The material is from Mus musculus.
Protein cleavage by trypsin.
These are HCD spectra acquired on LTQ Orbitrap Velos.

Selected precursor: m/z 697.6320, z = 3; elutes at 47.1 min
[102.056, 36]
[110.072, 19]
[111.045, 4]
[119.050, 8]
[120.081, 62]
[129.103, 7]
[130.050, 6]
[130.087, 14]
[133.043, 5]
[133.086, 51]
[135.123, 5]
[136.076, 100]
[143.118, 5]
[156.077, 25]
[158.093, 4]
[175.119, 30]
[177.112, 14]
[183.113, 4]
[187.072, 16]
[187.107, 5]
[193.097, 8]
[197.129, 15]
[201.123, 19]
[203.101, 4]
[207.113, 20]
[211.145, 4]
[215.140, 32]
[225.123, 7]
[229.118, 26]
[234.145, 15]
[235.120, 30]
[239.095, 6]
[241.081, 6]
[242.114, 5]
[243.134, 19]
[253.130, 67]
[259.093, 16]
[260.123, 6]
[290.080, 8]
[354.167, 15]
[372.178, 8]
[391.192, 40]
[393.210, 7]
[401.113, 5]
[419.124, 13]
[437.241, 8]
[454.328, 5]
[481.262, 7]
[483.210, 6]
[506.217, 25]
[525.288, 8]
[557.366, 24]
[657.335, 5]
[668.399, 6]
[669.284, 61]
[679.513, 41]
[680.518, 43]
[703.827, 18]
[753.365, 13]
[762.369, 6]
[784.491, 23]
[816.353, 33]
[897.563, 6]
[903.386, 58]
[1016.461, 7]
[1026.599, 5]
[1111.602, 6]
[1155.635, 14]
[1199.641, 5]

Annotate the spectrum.
y1	175.119
y3	391.192
y4	506.217
y5	669.284
y6	816.353
y7	903.386
y8	1016.461
b2	229.118
y1-NH3	158.093
a2	201.123
int ELE-H2O	354.167
int ELE	372.178
int EC(+57.02)E-H2O	401.113
int EC(+57.02)E	419.124
imm(E)	102.056
imm(F)	120.081
imm(C(cam))	133.043
imm(Y)	136.076

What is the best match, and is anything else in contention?
VELEC(+57.02)EEGELSFYDSER (confident)